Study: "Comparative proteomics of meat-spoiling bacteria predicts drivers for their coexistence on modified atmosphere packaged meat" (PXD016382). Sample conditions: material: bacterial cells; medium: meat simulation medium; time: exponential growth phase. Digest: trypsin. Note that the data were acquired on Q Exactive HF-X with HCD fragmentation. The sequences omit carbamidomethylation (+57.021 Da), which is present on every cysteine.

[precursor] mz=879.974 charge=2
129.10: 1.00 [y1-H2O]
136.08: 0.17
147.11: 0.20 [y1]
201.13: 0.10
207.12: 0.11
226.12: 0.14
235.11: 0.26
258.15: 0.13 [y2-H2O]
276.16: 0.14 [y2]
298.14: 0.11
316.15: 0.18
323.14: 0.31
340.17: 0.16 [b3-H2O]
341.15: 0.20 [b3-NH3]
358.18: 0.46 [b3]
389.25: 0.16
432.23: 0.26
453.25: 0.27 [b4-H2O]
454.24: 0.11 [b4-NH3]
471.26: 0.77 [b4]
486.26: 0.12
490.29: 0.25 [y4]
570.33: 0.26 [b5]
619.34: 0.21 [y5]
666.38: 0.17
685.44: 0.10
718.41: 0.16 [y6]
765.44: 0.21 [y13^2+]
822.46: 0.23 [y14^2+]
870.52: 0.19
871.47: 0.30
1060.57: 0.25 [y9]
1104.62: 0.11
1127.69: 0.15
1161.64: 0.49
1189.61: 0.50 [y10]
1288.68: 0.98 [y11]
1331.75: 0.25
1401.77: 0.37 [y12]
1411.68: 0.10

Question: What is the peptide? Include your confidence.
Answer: DNKIVENDIVETLEK
Confidence: 99%

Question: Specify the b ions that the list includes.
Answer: b3, b4 and b5.

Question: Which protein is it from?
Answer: ATP-dependent 6-phosphofructokinase (pfkA, A0AAW9JY02, Carnobacterium maltaromaticum), residues 288 to 302.

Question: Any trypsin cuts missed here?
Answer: 1 missed: after K3.